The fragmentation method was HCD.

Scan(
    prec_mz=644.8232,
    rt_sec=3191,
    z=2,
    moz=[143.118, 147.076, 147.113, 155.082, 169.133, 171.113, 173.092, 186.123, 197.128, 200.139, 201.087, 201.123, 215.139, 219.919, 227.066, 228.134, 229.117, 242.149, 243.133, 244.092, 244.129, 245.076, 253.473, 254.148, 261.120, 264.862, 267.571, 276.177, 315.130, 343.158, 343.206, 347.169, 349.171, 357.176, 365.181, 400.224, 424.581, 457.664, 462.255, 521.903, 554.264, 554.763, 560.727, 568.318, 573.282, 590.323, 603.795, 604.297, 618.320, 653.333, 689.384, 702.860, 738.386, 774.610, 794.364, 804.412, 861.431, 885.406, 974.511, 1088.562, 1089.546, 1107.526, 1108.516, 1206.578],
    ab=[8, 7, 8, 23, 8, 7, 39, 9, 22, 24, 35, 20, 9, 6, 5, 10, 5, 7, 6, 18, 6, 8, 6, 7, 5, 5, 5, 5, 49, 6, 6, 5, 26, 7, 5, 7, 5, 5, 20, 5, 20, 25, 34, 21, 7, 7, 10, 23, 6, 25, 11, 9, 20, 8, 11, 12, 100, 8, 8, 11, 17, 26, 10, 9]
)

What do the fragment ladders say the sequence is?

Charge 2+ and m/z 644.8232 put the neutral mass of the precursor at 1287.632 Da.

We read the y series from the C-terminus, starting from water plus a proton (19.018):
y1 147.113: +128.095 = K
y3 349.171: +202.058 = possibly A + M, or D + S
y4 462.255: +113.084 = L/I
y5 590.323: +128.068 = Q
y6 689.384: +99.061 = V
y7 804.412: +115.028 = D
y8 861.431: +57.019 = G
y9 974.511: +113.080 = L/I
y10 1088.562: +114.051 = N
Mass difference, last y ion to MH+: 200.08 = possibly A + E

Start at 1.007 (a proton) and follow the b series from the N-terminus:
b2 201.087: +200.080 = possibly A + E
b3 315.130: +114.043 = N

Combined: (200.080 Da)NLGDVQL(202.058 Da)K. These steps give only the mass of each gap. Mass does not tell L from I, so L stands for either.

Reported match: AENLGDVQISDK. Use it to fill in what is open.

200.080: AE, 200.080 by calculation
202.058: SD, 202.059 by calculation
Peptide mass: 1287.631 Da (calculated).

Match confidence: 99%
Peak labels:
m/z 147.113: y1 +K
m/z 349.171: y3 +SD
m/z 462.255: y4 +I
m/z 590.323: y5 +Q
m/z 689.384: y6 +V
m/z 804.412: y7 +D
m/z 861.431: y8 +G
m/z 974.511: y9 +L
m/z 1088.562: y10 +N
m/z 201.087: b2 +AE
m/z 315.130: b3 +N
m/z 244.129: y2-H2O
m/z 573.282: y5-NH3
m/z 173.092: a2
m/z 343.158: int DVQ
m/z 357.176: int ENL